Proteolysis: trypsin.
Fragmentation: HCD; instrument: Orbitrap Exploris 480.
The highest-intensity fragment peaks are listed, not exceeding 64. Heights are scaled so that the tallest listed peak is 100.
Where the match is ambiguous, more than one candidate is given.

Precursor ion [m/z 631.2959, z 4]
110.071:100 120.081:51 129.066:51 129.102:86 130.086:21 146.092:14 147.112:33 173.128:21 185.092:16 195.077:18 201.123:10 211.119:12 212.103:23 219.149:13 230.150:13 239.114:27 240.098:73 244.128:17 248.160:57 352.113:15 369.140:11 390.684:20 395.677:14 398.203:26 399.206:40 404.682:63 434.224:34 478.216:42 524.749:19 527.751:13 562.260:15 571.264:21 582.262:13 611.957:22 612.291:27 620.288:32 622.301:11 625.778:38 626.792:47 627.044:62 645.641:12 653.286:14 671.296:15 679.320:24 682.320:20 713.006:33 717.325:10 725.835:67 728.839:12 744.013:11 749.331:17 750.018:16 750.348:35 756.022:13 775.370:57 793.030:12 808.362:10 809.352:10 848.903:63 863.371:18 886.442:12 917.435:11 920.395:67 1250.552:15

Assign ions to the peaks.
imm H 110.071
imm F 120.081
y1-H2O 129.102
y1-NH3 130.086
y1 147.112
internal SL-CO 173.128
internal SL 201.123
y2-H2O 230.150
b2-H2O 239.114
b2-NH3 240.098
internal DK 244.128
y2 248.160
b3-NH3 369.140
b7-H2O²⁺ 404.682
y4 434.224
b8-H2O²⁺ 478.216
y10²⁺ 524.749
b9-H2O²⁺ 527.751
b10-H2O²⁺ 571.264
y11²⁺ 582.262
y17³⁺ 611.957
y17³⁺ 13C 612.291
y6 620.288
y12²⁺ 625.778
precursor-H2O⁴⁺ 626.792
precursor-NH3⁴⁺ 627.044
y18³⁺ 645.641
b6-H2O 671.296
y19³⁺ 679.320
y13²⁺ 682.320
y20³⁺ 713.006
y14-NH3²⁺ 717.325
y14²⁺ 725.835
b13-H2O²⁺ 728.839
y7 749.331
y21³⁺ 756.022
y15²⁺ 775.370
b7-H2O 808.362
y16²⁺ 848.903
y8 863.371
y17²⁺ 917.435
y9 920.395
y12 1250.552

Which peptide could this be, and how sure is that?
QQETTTHFVSLSDKGNEGEGETK, very strong, 99%

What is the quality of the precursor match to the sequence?
With a calculated m/z of 631.2965, the error comes to -0.9 ppm.